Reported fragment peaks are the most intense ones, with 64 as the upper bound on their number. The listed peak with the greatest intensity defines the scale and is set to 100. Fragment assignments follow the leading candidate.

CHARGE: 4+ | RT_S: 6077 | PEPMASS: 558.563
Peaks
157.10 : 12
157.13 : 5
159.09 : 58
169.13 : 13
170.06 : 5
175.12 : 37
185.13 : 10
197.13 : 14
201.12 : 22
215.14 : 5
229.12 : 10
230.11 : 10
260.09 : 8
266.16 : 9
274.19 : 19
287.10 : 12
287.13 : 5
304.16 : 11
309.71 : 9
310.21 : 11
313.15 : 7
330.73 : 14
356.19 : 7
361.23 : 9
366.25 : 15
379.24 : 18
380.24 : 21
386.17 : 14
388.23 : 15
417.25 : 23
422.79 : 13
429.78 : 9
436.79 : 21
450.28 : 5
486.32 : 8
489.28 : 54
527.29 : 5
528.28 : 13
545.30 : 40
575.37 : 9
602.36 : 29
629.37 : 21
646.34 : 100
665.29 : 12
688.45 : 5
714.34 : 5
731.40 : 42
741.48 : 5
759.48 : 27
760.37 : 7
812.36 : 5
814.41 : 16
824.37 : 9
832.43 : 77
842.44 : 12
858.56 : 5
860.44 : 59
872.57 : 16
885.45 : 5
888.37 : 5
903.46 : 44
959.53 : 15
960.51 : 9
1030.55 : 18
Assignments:
175.12	y1
304.16	y2
417.25	y3
545.30	y4
646.34	y5
832.43	y6
903.46	y7
266.16	b2
379.24	b3
575.37	b5
688.45	b6
759.48	b7
380.24	b7 2+
872.57	b8
436.79	b8 2+
486.32	b9 2+
629.37	b12 2+
287.13	y2-NH3
527.29	y4-H2O
528.28	y4-NH3
814.41	y6-H2O
885.45	y7-H2O
361.23	b3-H2O
741.48	b7-H2O
157.10	internal-VG
157.13	internal-IA-CO
169.13	internal-PV-CO
185.13	internal-IA
197.13	internal-PV
230.11	internal-TQ
287.10	internal-GND
310.21	internal-IPV
386.17	internal-VGND
159.09	imm W
Interpretation: HKIPVIALVGNDAAWTQIER, almost certain, 99%
Mods: none
Chemical formula: C101H163N29O28
Theoretical neutral mass: 2230.2222 Da
Explained intensity: 61%
Cleavages seen: 15 of 19
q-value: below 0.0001
Measured neutral mass: 2230.223 Da

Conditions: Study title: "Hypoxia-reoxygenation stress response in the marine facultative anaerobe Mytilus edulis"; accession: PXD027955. The sample comes from Mytilus edulis. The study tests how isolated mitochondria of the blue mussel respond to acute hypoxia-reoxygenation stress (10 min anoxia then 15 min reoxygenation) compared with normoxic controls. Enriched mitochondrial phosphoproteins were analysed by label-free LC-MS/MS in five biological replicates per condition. Recorded for this sample: material: digestive gland mitochondria; extract: phosphoprotein enrichment; treatment: normoxic control. Peptides were produced with trypsin as the protease. The mass spectrometer was Q Exactive.